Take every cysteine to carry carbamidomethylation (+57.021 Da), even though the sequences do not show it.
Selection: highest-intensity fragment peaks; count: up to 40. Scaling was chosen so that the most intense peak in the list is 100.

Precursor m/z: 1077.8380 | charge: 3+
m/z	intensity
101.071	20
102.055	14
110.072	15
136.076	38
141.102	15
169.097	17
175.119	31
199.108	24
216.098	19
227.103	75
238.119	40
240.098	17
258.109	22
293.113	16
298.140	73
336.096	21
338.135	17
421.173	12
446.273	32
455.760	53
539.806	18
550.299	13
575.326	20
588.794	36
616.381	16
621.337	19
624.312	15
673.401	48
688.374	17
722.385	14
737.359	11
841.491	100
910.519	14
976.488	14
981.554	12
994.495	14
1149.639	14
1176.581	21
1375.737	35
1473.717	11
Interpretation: GLELHATGGSASQEQYEPEAPAS(+79.97)PAGGISALR
Certainty: fairly confident
Modifications: phosphorylation on S23; Precursor error: +1.3 ppm; Explained intensity: 95%; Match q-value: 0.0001; Neutral mass: 3230.492 Da; Order not fixed by the main ion series: G1-H5, G8-A11, S12-E17, P18-E19, P21-S23, P24-A25, G27-I28, S29-L31
Labelled peaks:
101.071	20	imm Q
102.055	14	imm E
110.072	15	imm H
136.076	38	imm Y
141.102	15	int AP-CO
169.097	17	int AP
175.119	31	y1
199.108	24	int EP-CO
216.098	19	int SQ
227.103	75	int EP
238.119	40	none
240.098	17	int QE-H2O
258.109	22	int QE
293.113	16	int YE
298.140	73	int PEA
336.096	21	int PAS(+79.97)
338.135	17	none
421.173	12	int EQY
446.273	32	y4
455.760	53	y10-H3PO4²⁺
539.806	18	y12-H3PO4²⁺
550.299	13	b5
575.326	20	y13-H3PO4²⁺
588.794	36	y12²⁺
616.381	16	y6
621.337	19	b6
624.312	15	y13²⁺
673.401	48	y7
688.374	17	y15-H3PO4²⁺
722.385	14	b7
737.359	11	y15²⁺
841.491	100	y9
910.519	14	y10-H3PO4
976.488	14	b11-H2O
981.554	12	y11-H3PO4
994.495	14	b11
1149.639	14	y13-H3PO4
1176.581	21	y12
1375.737	35	y15-H3PO4
1473.717	11	y15

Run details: Species of origin: Neurospora crassa. Experimental condition: strain: FGSC 2489; genotype: wild type; medium: Vogel's salts, pre-grown on 2% sucrose; treatment: glucomannodextrins; dose: 2 mM; time: 2 minute; extract: IMAC phosphopeptide enrichment. The digestion used trypsin. Tandem mass spectra were obtained on Q Exactive.